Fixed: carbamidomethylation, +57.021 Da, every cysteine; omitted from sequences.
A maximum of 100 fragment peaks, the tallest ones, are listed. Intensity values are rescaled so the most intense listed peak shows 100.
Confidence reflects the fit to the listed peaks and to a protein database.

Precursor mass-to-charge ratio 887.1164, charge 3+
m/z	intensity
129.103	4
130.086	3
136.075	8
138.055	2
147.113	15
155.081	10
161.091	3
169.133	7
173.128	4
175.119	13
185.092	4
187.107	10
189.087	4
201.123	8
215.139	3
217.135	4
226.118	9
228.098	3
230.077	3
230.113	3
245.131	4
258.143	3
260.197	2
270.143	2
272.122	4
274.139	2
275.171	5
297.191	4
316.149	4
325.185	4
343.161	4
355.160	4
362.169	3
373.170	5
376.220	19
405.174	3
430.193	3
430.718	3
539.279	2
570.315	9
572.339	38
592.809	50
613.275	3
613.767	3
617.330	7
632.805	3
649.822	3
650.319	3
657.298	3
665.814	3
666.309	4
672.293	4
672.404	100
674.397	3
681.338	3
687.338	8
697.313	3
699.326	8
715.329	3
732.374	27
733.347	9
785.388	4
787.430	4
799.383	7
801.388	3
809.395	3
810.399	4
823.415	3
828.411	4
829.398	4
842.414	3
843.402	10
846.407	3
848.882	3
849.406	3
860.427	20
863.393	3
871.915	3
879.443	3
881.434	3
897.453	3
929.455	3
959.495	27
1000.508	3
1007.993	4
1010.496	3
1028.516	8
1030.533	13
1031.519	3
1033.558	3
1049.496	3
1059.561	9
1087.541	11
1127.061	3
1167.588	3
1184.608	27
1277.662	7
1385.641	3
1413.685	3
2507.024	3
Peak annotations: y1 +K at 147.113, y2 +Q at 275.171, y3 +T at 376.220, y5 +PV at 572.339, y6 +C at 732.374, y7 +Q at 860.427, y7(2+) at 430.718, y8 +V at 959.495, y9 +A at 1030.533, y10 +G at 1087.541, y11 +P at 1184.608, y11(2+) at 592.809, y12(2+) +N at 649.822, y13 +D at 1413.685, b2 +TS at 189.087, y1-18 at 129.103, y1-17 at 130.086, y2-17 at 258.143, y7-18 at 842.414, y7-17 at 843.402, y11-17 at 1167.588, b3-18 at 272.122, b4-18 at 373.170, b8-18 at 715.329, b9-18 at 828.411, b9-17 at 829.398, b10-18 at 929.455, b11-18 at 1028.516, a2 at 161.091, prec-17(3+) at 881.434, int. PG at 155.081, int. TV-28 at 173.128, int. VS at 187.107, int. TV at 201.123, int. LT at 215.139, int. PGA at 226.118, int. DN at 230.077, int. TQ at 230.113, int. SID at 316.149, int. PGAV at 325.185, int. IDN at 343.161, int. SIDN at 430.193, int. PGAVQC at 613.275, y12(2+) M+1 at 650.319
Ranked matches: {"TSTTN(+0.98)GGILTVSIDNPGAVQCPVTQK": "near certain"}
Modified residues: deamidation on N5
Monoisotopic mass: 2658.3171 Da
Precursor mass error: +3.9 ppm
Share of listed intensity explained: 55%
Backbone bonds with an ion: 13 of 25
Source protein: UAP56-interacting factor (FYTTD1, Q96QD9)
Position in protein: 222-247
Taxon: Homo sapiens

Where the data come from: The sample was sourced from Homo sapiens. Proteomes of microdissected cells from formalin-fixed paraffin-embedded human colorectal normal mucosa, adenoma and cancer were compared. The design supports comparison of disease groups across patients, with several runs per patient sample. Conditions of this sample: material: colorectal tissue, microdissected cells (FFPE); clinical group: adenoma. The digestion used trypsin. Frag. method: HCD.